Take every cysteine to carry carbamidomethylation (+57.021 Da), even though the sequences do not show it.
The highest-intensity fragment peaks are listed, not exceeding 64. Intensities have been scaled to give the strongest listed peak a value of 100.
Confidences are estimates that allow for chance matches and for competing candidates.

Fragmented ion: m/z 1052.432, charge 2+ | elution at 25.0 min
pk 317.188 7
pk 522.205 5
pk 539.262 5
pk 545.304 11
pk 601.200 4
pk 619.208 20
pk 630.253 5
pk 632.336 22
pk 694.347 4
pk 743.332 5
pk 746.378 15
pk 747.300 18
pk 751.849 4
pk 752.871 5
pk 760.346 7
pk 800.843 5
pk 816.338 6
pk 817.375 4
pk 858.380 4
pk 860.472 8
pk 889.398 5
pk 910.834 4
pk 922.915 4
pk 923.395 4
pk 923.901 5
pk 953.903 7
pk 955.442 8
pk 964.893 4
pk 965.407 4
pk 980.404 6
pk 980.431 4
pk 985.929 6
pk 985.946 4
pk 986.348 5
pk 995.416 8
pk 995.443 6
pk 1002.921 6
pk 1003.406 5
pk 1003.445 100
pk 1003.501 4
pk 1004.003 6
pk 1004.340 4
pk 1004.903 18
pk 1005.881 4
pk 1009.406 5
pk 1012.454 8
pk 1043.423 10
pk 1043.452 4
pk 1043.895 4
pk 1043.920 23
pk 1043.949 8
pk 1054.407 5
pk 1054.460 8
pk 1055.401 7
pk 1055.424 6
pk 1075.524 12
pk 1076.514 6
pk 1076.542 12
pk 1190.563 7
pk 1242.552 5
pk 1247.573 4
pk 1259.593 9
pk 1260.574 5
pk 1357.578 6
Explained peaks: 317.19: y_3 +AAR; 545.30: y_5 +EV; 632.34: y_6 +S; 746.38: y_7 +N; 1075.52: y_10 +SEL; 1190.56: y_11 +D; 1357.58: y_12 +S(ph); 743.33: y_13++ +K; 800.84: y_14++ +D; 923.40: y_16++ +NM; 980.40: y_17++ +N; 619.21: b_6; 747.30: b_7 +K; 1259.59: y_12-H3PO4; 694.35: y_13-H3PO4++; 751.85: y_14-H3PO4++; 817.38: y_15-H3PO4++; 601.20: b_6-H2O; 816.34: b_8-H3PO4; 1003.45: p-H3PO4++; 1043.42: p-H2O++; 1043.92: p-NH3++; 923.90: y_16++ 13C
Peptide call: SGNNMDKS(ph)DSELNSEVAAR
Probability correct: 0.99
Elemental formula: C78H131N26O38PS | Share of listed intensity explained: 56% | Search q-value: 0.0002 | From protein: Plasma membrane ascorbate-dependent reductase CYBRD1 (CYBRD1, Q53TN4) | Residues: 253-271 | Protein's organism: Homo sapiens | Precursor neutral mass: 2102.849 Da | Termini: one end was not made by the enzyme | Stretches of unproven order: S1-G2, N4-M5, S10-L12, E15-V16, A17-R19

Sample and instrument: Source organism: Homo sapiens. Digestion protease: trypsin. Tandem mass spectra were obtained on autoflex.